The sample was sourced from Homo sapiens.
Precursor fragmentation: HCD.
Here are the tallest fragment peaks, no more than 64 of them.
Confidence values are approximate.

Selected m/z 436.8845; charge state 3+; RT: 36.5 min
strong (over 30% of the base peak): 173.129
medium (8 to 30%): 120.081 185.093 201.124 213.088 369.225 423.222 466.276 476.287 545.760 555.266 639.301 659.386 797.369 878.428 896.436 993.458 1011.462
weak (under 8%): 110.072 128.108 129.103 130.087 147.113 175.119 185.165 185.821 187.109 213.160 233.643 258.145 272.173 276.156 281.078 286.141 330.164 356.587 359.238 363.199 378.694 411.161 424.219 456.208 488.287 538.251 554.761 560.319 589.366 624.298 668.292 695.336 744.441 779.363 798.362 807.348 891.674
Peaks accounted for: 120.081 imm(F); 129.103 y1-H2O; 130.087 y1-NH3; 147.113 y1; 173.129 a2; 185.093 int(PD-CO); 187.109 int(VS); 201.124 b2; 213.088 int(PD); 258.145 y2-H2O; 276.156 y2; 423.222 y3; 538.251 y4; 545.760 y10-H2O 2+; 554.761 y10 2+; 555.266 y10 2+ isotope; 639.301 y5; 779.363 y7-H2O; 797.369 y7; 878.428 y8-H2O; 896.436 y8; 993.458 y9-H2O; 1011.462 y9
Rank 1: SLPDVSATDFEK (secure, 99%)
Theoretical neutral mass: 1307.6245 Da; Intensity explained: 67%; Residues whose order the peaks leave open: S1-L2, S6-A7